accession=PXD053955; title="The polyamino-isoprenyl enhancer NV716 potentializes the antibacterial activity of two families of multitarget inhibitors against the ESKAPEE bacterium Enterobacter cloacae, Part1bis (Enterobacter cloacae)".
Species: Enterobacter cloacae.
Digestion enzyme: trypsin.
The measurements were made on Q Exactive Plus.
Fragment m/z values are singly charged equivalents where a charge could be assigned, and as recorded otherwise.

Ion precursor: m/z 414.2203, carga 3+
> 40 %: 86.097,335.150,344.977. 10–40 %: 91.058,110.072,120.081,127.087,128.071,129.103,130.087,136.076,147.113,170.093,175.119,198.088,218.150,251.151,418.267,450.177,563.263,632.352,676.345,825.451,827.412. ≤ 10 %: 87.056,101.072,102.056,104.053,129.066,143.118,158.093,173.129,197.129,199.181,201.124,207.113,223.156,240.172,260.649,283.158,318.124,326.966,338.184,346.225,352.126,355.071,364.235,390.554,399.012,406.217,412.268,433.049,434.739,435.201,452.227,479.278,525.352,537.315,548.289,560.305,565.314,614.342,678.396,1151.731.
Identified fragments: y1 +R (175.119) | y2 +C(+57.02) (335.150) | y3 +D (450.177) | y4 +I (563.263) | y5 +L (676.345) | b4 (452.227) | b5 +L (565.314) | b5++ (283.158) | b6 +L (678.396) | y1-NH3 (158.093) | y2-NH3 (318.124) | b4-NH3 (435.201) | b5-NH3 (548.289) | a5 (537.315) | imm(L/I) (86.097) | imm(H) (110.072)
Candidate: KDHALLIDC(+57.02)R
Assignment confidence: firm, 99%
Not ruled out: n/a
Modified residues: carbamidomethylation on C9
Error: -0.3 ppm
Intensity explained: 36%
Precursor neutral mass: 1239.639 Da